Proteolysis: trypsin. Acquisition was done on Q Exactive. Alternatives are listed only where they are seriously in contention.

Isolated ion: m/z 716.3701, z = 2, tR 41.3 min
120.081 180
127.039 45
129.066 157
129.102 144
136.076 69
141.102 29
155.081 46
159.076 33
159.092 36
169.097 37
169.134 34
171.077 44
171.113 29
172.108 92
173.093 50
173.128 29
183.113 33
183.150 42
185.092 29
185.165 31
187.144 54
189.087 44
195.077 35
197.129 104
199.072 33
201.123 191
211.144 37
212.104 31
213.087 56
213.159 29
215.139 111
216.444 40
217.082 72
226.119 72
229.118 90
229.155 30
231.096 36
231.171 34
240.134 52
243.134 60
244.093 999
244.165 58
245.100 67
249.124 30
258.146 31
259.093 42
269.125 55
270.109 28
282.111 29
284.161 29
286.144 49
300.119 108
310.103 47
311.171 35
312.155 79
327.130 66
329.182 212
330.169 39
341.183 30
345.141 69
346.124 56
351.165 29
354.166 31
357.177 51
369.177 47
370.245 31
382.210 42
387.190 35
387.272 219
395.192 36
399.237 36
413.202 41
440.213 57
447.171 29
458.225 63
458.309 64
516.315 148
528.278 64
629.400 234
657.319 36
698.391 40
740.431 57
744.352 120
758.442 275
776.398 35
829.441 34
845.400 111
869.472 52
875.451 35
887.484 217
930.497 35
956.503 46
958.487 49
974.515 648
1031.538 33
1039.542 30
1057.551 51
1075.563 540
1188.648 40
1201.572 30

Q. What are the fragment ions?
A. 231.171 y2; 387.272 y3; 516.315 y4; 629.400 y5; 758.442 y6; 887.484 y7; 974.515 y8; 1075.563 y9; 1188.648 y10; 129.066 b2; 244.093 b3; 357.177 b4; 458.225 b5; 1201.572 b11; 213.159 y2-H2O; 370.245 y3-NH3; 740.431 y6-H2O; 869.472 y7-H2O; 956.503 y8-H2O; 1057.551 y9-H2O; 440.213 b5-H2O; 329.182 a4; 171.077 TS-H2O internal; 187.144 LT-CO internal; 189.087 TS internal; 197.129 LT-H2O internal; 199.072 SE-H2O internal; 201.123 DL-CO internal; 215.139 LT internal; 217.082 SE internal; 229.118 DL internal; 231.096 EE-CO internal; 243.134 EL internal; 259.093 EE internal; 312.155 DLT-H2O internal; 330.169 DLT internal; 346.124 SEE internal; 387.190 GDLT internal; 399.237 LER internal; 447.171 TSEE internal; 528.278 ELER internal

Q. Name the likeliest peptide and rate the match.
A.
1. AGDLTSEELERIV | 99%

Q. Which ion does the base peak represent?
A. mz=244.093; ion=b3; description=the first 3 residues (AGD), charge 1+

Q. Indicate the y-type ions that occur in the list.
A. y2, y3, y4, y5, y6, y7, y8, y9 and y10.

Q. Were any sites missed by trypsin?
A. 1, on the C-terminal side of R11.